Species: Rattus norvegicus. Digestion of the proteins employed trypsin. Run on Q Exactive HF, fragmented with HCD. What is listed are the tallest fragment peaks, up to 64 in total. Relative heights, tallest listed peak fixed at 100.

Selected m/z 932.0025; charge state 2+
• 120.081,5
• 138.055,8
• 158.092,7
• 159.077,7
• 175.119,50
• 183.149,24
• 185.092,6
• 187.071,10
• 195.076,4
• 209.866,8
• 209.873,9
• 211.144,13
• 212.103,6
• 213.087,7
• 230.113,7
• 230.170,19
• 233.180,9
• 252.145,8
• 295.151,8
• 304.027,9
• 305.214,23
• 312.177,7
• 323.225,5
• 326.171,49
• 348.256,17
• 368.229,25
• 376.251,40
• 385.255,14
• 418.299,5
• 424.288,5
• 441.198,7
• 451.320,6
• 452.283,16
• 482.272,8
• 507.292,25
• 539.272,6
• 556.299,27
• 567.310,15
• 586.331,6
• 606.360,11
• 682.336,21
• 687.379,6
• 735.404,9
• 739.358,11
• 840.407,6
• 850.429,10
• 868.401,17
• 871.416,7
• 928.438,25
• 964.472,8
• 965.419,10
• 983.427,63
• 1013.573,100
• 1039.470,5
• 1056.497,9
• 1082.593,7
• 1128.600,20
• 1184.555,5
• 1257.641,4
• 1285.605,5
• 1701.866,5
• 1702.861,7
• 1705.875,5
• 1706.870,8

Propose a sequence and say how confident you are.
- [TMTpro]-AMVEN[Deamidated]GGLVTSNPLR (high)

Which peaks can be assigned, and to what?
158.092 is y1-NH3, 175.119 is y1, 183.149 is int. PL-CO, 211.144 is int. PL, 212.103 is int. NP, 305.214 is tag ion, 348.256 is a1, 368.229 is y3-NH3, 376.251 is b1, 385.255 is y3, 482.272 is y4-NH3, 507.292 is b2, 586.331 is y5, 606.360 is b3, 687.379 is y6, 735.404 is b4, 850.429 is b5, 964.472 is b7, 1013.573 is y10, 1128.600 is y11, 1257.641 is y12